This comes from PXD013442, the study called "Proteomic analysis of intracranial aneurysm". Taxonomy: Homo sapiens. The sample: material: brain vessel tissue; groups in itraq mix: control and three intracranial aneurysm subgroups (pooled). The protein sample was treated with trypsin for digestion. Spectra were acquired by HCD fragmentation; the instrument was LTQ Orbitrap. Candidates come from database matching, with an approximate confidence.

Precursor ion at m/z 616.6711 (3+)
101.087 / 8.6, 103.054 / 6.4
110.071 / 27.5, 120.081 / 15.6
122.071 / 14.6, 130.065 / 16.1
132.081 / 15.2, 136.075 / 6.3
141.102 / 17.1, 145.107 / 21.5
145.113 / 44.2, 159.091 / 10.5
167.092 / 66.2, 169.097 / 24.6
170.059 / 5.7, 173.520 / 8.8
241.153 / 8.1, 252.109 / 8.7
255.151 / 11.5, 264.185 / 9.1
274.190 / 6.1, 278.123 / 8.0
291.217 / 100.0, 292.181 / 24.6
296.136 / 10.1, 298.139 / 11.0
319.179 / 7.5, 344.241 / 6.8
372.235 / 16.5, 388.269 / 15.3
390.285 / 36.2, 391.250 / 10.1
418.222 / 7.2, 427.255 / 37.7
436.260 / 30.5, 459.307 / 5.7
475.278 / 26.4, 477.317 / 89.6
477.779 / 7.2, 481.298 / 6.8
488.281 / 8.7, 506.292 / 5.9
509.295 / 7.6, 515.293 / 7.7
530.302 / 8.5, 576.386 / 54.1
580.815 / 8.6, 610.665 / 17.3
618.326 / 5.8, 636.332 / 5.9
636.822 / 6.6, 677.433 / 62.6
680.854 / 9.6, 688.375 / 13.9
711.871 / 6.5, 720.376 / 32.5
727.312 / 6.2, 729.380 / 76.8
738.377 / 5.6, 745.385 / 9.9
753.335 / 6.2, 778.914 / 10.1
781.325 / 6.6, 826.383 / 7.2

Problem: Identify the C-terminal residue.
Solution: K (lysine).

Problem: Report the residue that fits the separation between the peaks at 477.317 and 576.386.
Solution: The residue mass of valine (V) is 99.068, which matches the gap of 99.069.

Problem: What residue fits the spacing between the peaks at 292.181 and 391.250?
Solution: It works out to 99.069, which fits valine (V) (residue mass 99.068).

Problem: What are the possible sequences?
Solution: {"[+144.1021]-FVPAEMGTH[+57.0215]TVSVK[+144.1021]": "probable, 90%"}

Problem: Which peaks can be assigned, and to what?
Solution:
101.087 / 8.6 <?>, 103.054 / 6.4 <?>
110.071 / 27.5 <imm(H)>, 120.081 / 15.6 <imm(F)>
122.071 / 14.6 <?>, 130.065 / 16.1 <?>
132.081 / 15.2 <?>, 136.075 / 6.3 <?>
141.102 / 17.1 <internal PA-CO>, 145.107 / 21.5 <?>
145.113 / 44.2 <?>, 159.091 / 10.5 <?>
167.092 / 66.2 <?>, 169.097 / 24.6 <internal PA>
170.059 / 5.7 <?>, 173.520 / 8.8 <?>
241.153 / 8.1 <?>, 252.109 / 8.7 <?>
255.151 / 11.5 <?>, 264.185 / 9.1 <a1>
274.190 / 6.1 <y1-NH3>, 278.123 / 8.0 <internal TH[+57.0215]-H2O>
291.217 / 100.0 <y1>, 292.181 / 24.6 <b1>
296.136 / 10.1 <internal TH[+57.0215]>, 298.139 / 11.0 <internal PAE>
319.179 / 7.5 <?>, 344.241 / 6.8 <?>
372.235 / 16.5 <?>, 388.269 / 15.3 <?>
390.285 / 36.2 <y2>, 391.250 / 10.1 <b2>
418.222 / 7.2 <?>, 427.255 / 37.7 <y6-H2O²⁺>
436.260 / 30.5 <y6²⁺>, 459.307 / 5.7 <y3-H2O>
475.278 / 26.4 <?>, 477.317 / 89.6 <y3>
477.779 / 7.2 <y7-H2O²⁺>, 481.298 / 6.8 <?>
488.281 / 8.7 <?>, 506.292 / 5.9 <y8-H2O²⁺>
509.295 / 7.6 <?>, 515.293 / 7.7 <y8²⁺>
530.302 / 8.5 <?>, 576.386 / 54.1 <y4>
580.815 / 8.6 <y9²⁺>, 610.665 / 17.3 <precursor-H2O³⁺>
618.326 / 5.8 <?>, 636.332 / 5.9 <y10-H2O²⁺>
636.822 / 6.6 <b10²⁺>, 677.433 / 62.6 <y5>
680.854 / 9.6 <y11²⁺>, 688.375 / 13.9 <b5>
711.871 / 6.5 <?>, 720.376 / 32.5 <y12-H2O²⁺>
727.312 / 6.2 <?>, 729.380 / 76.8 <y12²⁺>
738.377 / 5.6 <?>, 745.385 / 9.9 <?>
753.335 / 6.2 <?>, 778.914 / 10.1 <y13²⁺>
781.325 / 6.6 <?>, 826.383 / 7.2 <?>

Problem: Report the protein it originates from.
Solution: Filamin-A (FLNA, P21333), residues 2202 to 2215.

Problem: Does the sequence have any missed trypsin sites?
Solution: No missed cleavages.

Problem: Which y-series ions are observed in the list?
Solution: y1, y2, y3, y4, y5, y6, y8, y9, y11, y12 and y13.

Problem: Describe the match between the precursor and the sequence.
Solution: Theoretical m/z = 616.6691, thus error = +3.2 ppm.